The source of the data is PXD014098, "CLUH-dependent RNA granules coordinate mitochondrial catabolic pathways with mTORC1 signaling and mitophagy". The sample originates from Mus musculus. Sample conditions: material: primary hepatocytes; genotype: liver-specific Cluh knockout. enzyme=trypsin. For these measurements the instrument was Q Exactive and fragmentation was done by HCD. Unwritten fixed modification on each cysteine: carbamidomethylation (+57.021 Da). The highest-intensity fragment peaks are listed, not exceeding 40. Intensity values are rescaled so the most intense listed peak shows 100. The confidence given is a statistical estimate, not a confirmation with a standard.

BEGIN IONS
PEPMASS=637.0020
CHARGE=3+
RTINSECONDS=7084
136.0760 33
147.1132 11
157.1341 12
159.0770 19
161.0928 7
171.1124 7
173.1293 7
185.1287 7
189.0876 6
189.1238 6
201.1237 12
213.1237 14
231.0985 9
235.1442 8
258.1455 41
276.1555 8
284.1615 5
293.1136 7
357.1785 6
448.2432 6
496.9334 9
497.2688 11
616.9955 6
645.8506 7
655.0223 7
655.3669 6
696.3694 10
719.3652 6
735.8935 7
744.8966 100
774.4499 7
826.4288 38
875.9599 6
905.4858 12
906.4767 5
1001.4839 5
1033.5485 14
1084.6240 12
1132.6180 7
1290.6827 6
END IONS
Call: SAVYPTSAVQMEAALRSK
Conf.: high
Modifications: none
Theoretical neutral mass: 1907.9775 Da
Mass error: +3.5 ppm
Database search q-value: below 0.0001
Protein match: Mitochondrial peptide methionine sulfoxide reductase (Msra, Q9D6Y7)
Protein positions: 157-174
Taxon: Mus musculus
Neutral mass: 1907.984 Da
Interpreted peaks:
m/z 136.0760: immonium Y
m/z 147.1132: y1
m/z 157.1341: internal AL-CO
m/z 159.0770: b2
m/z 161.0928: internal TS-CO
m/z 171.1124: internal AV
m/z 185.1287: internal AL
m/z 189.0876: internal TS
m/z 258.1455: b3
m/z 357.1785: internal PTSA
m/z 645.8506: y12++
m/z 696.3694: y13++
m/z 735.8935: y14-H2O++
m/z 744.8966: y14++
m/z 774.4499: y7
m/z 826.4288: y15++
m/z 875.9599: y16++
m/z 905.4858: y8
m/z 1033.5485: y9
m/z 1132.6180: y10
m/z 1290.6827: y12